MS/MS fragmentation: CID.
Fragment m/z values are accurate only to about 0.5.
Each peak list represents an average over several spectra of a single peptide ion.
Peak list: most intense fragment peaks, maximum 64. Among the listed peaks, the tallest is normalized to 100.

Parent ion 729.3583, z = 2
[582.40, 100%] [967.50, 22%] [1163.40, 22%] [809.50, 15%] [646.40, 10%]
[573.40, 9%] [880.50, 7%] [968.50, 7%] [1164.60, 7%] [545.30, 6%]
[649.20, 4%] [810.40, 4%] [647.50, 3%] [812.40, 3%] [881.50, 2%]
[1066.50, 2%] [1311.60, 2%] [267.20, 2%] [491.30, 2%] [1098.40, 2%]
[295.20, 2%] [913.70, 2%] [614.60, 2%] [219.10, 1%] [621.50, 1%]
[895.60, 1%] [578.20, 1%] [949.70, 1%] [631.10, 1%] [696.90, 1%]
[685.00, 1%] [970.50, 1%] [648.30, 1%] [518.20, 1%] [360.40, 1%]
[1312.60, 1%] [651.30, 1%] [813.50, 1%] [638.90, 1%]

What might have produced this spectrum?
YMPVSAYTGQNVK 99%

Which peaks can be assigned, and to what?
545.30 y5; 573.40 y11-H2O(2+); 582.40 y11(2+); 646.40 y6; 647.50 y6+i; 649.20 b6; 809.50 y7; 810.40 y7+i; 812.40 b7; 813.50 b7+i; 880.50 y8; 881.50 y8+i; 967.50 y9; 968.50 y9+i; 970.50 b9; 1066.50 y10; 1163.40 y11; 1164.60 y11+i

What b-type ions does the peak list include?
b6, b7 and b9.

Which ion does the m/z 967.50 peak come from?
Assignment for m/z 967.50: y9, i.e. the last 9 residues (SAYTGQNVK), charge 1+.